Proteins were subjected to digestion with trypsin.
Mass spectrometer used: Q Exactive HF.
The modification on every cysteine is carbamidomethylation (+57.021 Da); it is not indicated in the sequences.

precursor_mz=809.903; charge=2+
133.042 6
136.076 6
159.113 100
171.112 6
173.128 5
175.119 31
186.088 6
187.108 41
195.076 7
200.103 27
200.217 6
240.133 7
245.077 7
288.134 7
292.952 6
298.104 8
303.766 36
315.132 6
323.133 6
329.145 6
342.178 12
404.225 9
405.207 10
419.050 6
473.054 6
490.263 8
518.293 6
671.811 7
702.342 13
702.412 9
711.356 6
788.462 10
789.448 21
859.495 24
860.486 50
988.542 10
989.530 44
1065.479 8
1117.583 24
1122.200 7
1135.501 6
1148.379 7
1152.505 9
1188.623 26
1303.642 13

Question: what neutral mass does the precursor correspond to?
1617.791 Da = 2 × (m/z − 1.00728).

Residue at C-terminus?
Arginine (R).

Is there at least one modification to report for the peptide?
Yes. Present: deamidation on Q14.

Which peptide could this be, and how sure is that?
SVEDAQEASLALTQ[+0.9840]R
Match probability: 95%

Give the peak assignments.
* 159.113 = a2
* 175.119 = y1
* 187.108 = b2
* 200.103 = internal AQ
* 245.077 = internal ED
* 315.132 = internal DAQ
* 329.145 = internal AQE
* 405.207 = y3
* 518.293 = y4
* 702.412 = y6
* 789.448 = y7
* 860.486 = y8
* 989.530 = y9
* 1117.583 = y10
* 1188.623 = y11
* 1303.642 = y12

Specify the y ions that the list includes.
y1, y3, y4, y6, y7, y8, y9, y10, y11 and y12.

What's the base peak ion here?
Assignment for m/z 159.113: a2, i.e. the first 2 residues (SV), charge 1+, minus CO.

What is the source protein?
Collagen alpha-3(VI) chain (COL6A3, A0A5F5PTP6), residues 1861 to 1875.